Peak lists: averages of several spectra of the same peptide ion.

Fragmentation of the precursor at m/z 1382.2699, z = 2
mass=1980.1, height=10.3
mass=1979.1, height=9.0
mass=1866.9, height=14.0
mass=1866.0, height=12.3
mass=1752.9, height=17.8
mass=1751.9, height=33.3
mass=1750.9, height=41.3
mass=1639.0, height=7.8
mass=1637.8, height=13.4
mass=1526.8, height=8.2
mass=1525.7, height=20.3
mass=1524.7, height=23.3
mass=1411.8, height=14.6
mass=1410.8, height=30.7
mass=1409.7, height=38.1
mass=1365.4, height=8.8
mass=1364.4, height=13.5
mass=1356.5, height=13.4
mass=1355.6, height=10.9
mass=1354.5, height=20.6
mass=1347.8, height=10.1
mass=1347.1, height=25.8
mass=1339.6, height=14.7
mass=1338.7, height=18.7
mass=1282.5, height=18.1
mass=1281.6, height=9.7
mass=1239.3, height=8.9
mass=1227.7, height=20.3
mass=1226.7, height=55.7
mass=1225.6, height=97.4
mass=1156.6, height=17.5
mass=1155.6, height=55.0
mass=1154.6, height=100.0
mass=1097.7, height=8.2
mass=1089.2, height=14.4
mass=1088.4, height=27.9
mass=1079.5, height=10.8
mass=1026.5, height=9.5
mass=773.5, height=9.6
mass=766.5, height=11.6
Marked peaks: 773.5 is y6, 1154.6 is y10, 1225.6 is y11, 1338.7 is y12, 1409.7 is y13, 1524.7 is y14, 1637.8 is y15, 1750.9 is y16, 1866.0 is y17, 1979.1 is y18, 1155.6 is y10 M+1, 1226.7 is y11 M+1, 1339.6 is y12 M+1, 1410.8 is y13 M+1, 1525.7 is y14 M+1, 1639.0 is y15 M+1, 1751.9 is y16 M+1, 1866.9 is y17 M+1, 1980.1 is y18 M+1
Proposed peptide: SISTSLPVLDLIDAIAPNAVRPEMIK - highly likely, 90%
Modifications: none; Formula: C123H211N31O38S; Order not shown by the fragments: S1-V8, P17-V20, R21-K26

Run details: The sample was obtained from Rattus norvegicus. Fragmentation used: CID. MS2 resolution: low (0.5 m/z tolerance).